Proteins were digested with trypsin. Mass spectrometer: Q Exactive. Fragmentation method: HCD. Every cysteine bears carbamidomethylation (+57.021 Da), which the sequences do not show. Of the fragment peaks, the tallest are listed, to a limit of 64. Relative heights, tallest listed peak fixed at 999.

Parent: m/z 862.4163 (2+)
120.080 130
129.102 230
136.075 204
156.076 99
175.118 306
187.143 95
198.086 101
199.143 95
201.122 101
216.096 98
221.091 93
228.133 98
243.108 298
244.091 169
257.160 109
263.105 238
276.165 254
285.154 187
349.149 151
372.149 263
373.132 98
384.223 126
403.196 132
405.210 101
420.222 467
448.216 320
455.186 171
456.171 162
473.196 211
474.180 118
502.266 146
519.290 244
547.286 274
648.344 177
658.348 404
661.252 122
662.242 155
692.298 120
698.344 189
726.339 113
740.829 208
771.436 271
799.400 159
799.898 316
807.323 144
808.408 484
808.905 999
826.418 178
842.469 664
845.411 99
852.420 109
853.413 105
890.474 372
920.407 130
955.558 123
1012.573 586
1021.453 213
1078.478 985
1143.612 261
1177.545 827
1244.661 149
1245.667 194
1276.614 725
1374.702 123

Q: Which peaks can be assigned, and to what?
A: 175.12 y_1 | 692.30 y_6 | 807.32 y_7 | 920.41 y_8 | 1021.45 y_9 | 1078.48 y_10 | 1177.55 y_11 | 1276.61 y_12 | 221.09 b_2 | 349.15 b_4 | 448.22 b_5 | 547.29 b_6 | 420.22 a_5 | 519.29 a_6 | 853.41 precursor-H2O 2+ | 228.13 int(AGV) | 285.15 int(GAGV) | 136.08 Imm-Y

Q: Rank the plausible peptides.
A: YGAGVVVGTIDEEGMAR, probability 99%

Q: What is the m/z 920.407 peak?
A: The peak at m/z 920.407 is the ion y_8, which here means the last 8 residues (IDEEGMAR), charge 1+.